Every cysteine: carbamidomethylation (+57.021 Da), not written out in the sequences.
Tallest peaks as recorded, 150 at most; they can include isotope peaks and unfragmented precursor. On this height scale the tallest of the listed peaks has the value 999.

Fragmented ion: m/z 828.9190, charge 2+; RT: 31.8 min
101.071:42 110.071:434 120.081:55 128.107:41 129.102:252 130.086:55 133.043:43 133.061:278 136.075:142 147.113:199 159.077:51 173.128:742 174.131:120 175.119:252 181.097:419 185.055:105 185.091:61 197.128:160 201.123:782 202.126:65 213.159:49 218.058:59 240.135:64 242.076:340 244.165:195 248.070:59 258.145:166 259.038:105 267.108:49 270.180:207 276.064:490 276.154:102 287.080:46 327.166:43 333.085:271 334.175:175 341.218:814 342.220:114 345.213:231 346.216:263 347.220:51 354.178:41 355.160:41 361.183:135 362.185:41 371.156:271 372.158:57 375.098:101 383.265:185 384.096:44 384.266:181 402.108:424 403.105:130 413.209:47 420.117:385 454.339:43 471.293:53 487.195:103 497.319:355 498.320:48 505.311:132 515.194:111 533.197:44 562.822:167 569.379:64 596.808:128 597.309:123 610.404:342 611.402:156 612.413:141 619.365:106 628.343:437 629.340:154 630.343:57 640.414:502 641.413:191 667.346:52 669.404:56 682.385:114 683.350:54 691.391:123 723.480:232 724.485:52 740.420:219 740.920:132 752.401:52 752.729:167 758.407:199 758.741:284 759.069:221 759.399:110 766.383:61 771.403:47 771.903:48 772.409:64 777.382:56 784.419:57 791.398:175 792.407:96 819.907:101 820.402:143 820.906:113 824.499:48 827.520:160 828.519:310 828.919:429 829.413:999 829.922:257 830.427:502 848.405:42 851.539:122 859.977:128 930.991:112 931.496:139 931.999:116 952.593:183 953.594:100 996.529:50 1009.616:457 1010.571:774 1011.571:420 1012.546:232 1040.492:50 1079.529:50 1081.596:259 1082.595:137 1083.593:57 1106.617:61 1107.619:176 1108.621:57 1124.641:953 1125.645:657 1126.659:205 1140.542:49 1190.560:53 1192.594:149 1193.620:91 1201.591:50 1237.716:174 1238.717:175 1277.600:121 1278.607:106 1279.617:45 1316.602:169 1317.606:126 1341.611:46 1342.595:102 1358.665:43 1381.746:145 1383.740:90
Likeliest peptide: DCGSLN[Deamidated]GTQILRPPK 99%
Formula: C69H117N21O24S
Precursor mass error: -4.0 ppm
Matched intensity: 36%
Backbone bonds with an ion: 14 of 14
From protein: Mediator of DNA damage checkpoint protein 1 (MDC1, Q14676)
Taxon: Homo sapiens
Measured neutral mass: 1655.823 Da
Stretches of unproven order: none
Peak assignments:
147.113 y1
244.165 y2
341.218 y3
497.319 y4
610.404 y5
723.480 y6
851.539 y7
952.593 y8
1009.616 y9
505.311 y9^2
1124.641 y10
562.822 y10^2
1237.716 y11
619.365 y11^2
691.391 y13^2
771.403 y14^2
276.064 b2
333.085 b3
420.117 b4
533.197 b5
129.102 y1-H2O
130.086 y1-NH3
1107.619 y10-NH3
682.385 y13-H2O^2
402.108 b4-H2O
515.194 b5-H2O
248.070 a2
819.907 parent-H2O^2
820.402 parent-NH3^2
828.919 parent^2
240.135 internal GSL-H2O
258.145 internal GSL
101.071 immonium Q
133.043 immonium C(cam)
342.220 y3 isotope
498.320 y4 isotope
611.402 y5 isotope
724.485 y6 isotope
771.903 y14^2 isotope
772.409 y14^2 2nd isotope
820.906 parent-NH3^2 isotope
953.594 y8 isotope
1108.621 y10-NH3 isotope
1125.645 y10 isotope
1238.717 y11 isotope

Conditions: Sample from Homo sapiens. Experimental condition: run type: fraction series; strain: HCCLM3; material: cells; health: hepatocellular carcinoma; method: Q Exactive, data-dependent LC-MS/MS. Fragmentation by HCD.